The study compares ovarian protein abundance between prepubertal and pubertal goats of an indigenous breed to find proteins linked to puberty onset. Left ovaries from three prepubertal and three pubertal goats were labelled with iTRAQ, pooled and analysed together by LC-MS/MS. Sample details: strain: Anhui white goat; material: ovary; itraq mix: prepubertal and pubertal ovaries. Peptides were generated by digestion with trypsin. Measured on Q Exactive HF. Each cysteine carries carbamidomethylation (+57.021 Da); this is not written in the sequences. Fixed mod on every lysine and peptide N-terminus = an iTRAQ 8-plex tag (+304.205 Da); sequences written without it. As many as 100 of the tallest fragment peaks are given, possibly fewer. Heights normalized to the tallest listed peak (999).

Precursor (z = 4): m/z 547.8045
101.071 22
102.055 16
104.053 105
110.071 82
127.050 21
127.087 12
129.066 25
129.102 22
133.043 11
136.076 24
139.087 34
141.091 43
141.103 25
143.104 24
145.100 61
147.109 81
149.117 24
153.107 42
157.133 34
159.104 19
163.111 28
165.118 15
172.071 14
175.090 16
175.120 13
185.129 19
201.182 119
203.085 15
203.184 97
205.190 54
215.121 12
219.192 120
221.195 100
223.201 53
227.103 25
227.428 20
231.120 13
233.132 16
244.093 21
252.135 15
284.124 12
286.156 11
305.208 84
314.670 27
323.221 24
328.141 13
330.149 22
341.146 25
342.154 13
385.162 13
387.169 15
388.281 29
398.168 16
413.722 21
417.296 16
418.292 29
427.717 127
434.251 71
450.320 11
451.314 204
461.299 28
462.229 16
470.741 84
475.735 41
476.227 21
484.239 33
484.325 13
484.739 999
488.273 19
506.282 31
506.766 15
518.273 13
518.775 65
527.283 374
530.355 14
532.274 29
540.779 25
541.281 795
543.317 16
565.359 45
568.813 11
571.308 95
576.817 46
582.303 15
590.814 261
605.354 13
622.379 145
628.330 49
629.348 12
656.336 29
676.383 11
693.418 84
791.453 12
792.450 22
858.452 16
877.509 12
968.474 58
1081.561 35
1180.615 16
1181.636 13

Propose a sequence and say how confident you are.
EHGPENIVMAIAGNK (confidence 99%)

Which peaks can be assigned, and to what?
int(AG-CO) at 101.07, immonium E at 102.06, immonium M at 104.05, immonium H at 110.07, int(AG) at 129.07, int(AI-CO) at 157.13, int(GN) at 172.07, int(MA-CO) at 175.09, int(AI) at 185.13, int(MA) at 203.09, int(PE) at 227.10, int(EN) at 244.09, int(GPE) at 284.12, b2++ at 286.16, b3++ at 314.67, int(PEN) at 341.15, int(GPEN) at 398.17, b5++ at 427.72, b1 at 434.25, y1 at 451.31, b6-H2O++ at 475.74, b6-NH3++ at 476.23, b6++ at 484.74, b7-H2O++ at 532.27, b7++ at 541.28, a2 at 543.32, y2 at 565.36, b2 at 571.31, b8-NH3++ at 582.30, b8++ at 590.81, y3-NH3 at 605.35, y3 at 622.38, b3 at 628.33, b9++ at 656.34, y4-NH3 at 676.38, y4 at 693.42, b6 at 968.47, b7 at 1081.56, b8 at 1180.62

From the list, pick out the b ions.
b1, b2, b3, b5, b6, b7, b8 and b9.

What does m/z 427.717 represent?
Ion b5++ is the peak at m/z 427.717: the first 5 residues (EHGPE), charge 2+.